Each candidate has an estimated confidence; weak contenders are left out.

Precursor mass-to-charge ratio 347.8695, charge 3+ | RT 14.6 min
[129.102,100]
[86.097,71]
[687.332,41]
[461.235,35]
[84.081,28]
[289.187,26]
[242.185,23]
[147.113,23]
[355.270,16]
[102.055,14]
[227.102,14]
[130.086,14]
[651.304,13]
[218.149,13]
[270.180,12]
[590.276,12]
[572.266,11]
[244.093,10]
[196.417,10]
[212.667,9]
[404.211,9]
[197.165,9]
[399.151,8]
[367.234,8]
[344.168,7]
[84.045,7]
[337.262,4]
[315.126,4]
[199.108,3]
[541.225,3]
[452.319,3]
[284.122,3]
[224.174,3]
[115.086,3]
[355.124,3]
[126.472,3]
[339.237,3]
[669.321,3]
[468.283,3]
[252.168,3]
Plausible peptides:
* LKIPEGDAAK | 99%
Formula: C46H80N12O15
Theoretical neutral mass: 1040.5866 Da
Explained intensity: 88%
Taxon: Sordaria macrospora
Marked peaks: {"imm. E-H2O": 84.045, "imm. K-NH3": 84.081, "imm. L/I": 86.097, "imm. E": 102.055, "y1-H2O": 129.102, "y1-NH3": 130.086, "y1": 147.113, "internal PE-CO": 199.108, "y2": 218.149, "b2-H2O": 224.174, "internal PE": 227.102, "b2": 242.185, "internal GDA": 244.093, "internal PEG": 284.122, "y3": 289.187, "internal GDAA": 315.126, "b3-H2O": 337.262, "internal KIP": 339.237, "y7²⁺": 344.168, "b3": 355.270, "internal PEGD": 399.151, "y4": 404.211, "b4": 452.319, "y5": 461.235, "internal KIPE": 468.283, "internal PEGDAA": 541.225, "y6-H2O": 572.266, "y6": 590.276, "y7-H2O": 669.321, "y7": 687.332}

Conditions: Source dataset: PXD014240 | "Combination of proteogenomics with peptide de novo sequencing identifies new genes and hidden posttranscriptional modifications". The sample analysed here came from Sordaria macrospora. Digestion: trypsin.